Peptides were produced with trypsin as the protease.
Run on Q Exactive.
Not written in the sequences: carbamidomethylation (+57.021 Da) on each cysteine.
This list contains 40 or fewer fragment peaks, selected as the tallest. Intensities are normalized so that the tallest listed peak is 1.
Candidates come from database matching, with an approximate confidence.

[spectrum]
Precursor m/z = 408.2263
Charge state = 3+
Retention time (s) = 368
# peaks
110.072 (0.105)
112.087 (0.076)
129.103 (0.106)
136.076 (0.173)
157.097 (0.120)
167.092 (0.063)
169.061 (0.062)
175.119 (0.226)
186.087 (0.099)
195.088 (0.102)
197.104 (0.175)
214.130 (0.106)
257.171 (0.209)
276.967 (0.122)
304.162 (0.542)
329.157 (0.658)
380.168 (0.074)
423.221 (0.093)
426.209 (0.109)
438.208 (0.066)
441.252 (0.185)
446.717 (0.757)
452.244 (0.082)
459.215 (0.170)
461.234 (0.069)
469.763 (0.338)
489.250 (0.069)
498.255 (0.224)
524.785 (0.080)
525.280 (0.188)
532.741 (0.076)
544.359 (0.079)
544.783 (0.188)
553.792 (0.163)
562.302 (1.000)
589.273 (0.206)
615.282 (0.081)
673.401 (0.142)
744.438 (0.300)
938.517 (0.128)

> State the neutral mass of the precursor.
1221.657 Da [(m/z − 1.00728) × 3].

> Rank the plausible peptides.
* VGQGHAEQLRK (prob. 99%)

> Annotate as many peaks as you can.
544.359 = y4, 673.401 = y5, 744.438 = y6, 441.252 = y7(2+), 938.517 = y8, 469.763 = y8(2+), 562.302 = y10(2+), 157.097 = b2, 524.785 = y9-H2O(2+), 525.280 = y9-NH3(2+), 553.792 = y10-NH3(2+), 129.103 = a2, 380.168 = int GQGH, 110.072 = immonium H, 112.087 = immonium R-NH3

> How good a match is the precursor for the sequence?
m/z (calc) = 408.2265; error = -0.6 ppm.